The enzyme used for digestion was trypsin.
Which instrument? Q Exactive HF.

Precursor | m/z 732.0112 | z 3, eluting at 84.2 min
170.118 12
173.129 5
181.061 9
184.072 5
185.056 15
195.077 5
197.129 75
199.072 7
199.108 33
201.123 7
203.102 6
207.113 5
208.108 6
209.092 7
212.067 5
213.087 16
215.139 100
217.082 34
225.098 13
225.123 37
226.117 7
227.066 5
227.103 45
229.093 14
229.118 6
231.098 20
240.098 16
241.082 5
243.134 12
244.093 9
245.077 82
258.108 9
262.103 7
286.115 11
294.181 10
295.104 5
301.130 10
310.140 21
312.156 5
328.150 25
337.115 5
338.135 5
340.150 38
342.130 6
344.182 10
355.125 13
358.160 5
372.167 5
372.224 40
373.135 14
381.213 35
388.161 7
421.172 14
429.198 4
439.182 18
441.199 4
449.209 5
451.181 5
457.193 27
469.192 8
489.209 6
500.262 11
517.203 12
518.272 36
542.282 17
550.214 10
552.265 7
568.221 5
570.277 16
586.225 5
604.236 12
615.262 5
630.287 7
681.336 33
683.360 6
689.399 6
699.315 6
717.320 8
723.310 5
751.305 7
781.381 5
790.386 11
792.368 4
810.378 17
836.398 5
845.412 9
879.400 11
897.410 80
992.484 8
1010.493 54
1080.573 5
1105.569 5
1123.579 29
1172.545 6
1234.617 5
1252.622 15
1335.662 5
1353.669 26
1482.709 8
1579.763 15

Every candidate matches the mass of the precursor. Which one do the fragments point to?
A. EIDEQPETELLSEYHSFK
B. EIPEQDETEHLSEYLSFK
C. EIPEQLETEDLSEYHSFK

Option A. The b and y ions that match come to 17 for A, 7 for B and 9 for C.

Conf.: 99%
Fragment matches: 173.129 [internal LS-CO], 199.072 [internal SE-H2O], 199.108 [internal PE-CO], 201.123 [internal LS], 203.102 [internal ET-CO], 209.092 [internal PE-H2O], 213.087 [internal ET-H2O], 215.139 [a(2)], 217.082 [internal SE], 225.098 [internal HS], 225.123 [b(2)-H2O], 226.117 [internal QP], 227.066 [internal DE-H2O], 227.103 [internal PE], 229.118 [internal ID], 231.098 [internal ET], 240.098 [internal EQ-H2O], 243.134 [b(2)], 245.077 [internal DE], 258.108 [internal EQ], 294.181 [y(2)], 301.130 [internal YH], 310.140 [internal PET-H2O], 328.150 [internal PET], 340.150 [b(3)-H2O], 344.182 [internal TEL], 355.125 [internal DEQ-H2O], 358.160 [b(3)], 372.167 [internal HSF], 373.135 [internal DEQ], 381.213 [y(3)], 388.161 [internal YHS], 449.209 [y(7)²⁺], 457.193 [internal PETE], 469.192 [b(4)-H2O], 500.262 [y(4)-H2O], 517.203 [internal SEYH], 518.272 [y(4)], 570.277 [internal PETEL], 615.262 [b(5)], 681.336 [y(5)], 683.360 [internal PETELL], 781.381 [y(13)-H2O²⁺], 790.386 [y(13)²⁺], 792.368 [y(6)-H2O], 810.378 [y(6)], 845.412 [y(14)-H2O²⁺], 879.400 [y(7)-H2O], 897.410 [y(7)], 992.484 [y(8)-H2O], 1010.493 [y(8)], 1105.569 [y(9)-H2O], 1123.579 [y(9)], 1234.617 [y(10)-H2O], 1252.622 [y(10)], 1335.662 [y(11)-H2O], 1353.669 [y(11)], 1482.709 [y(12)], 1579.763 [y(13)]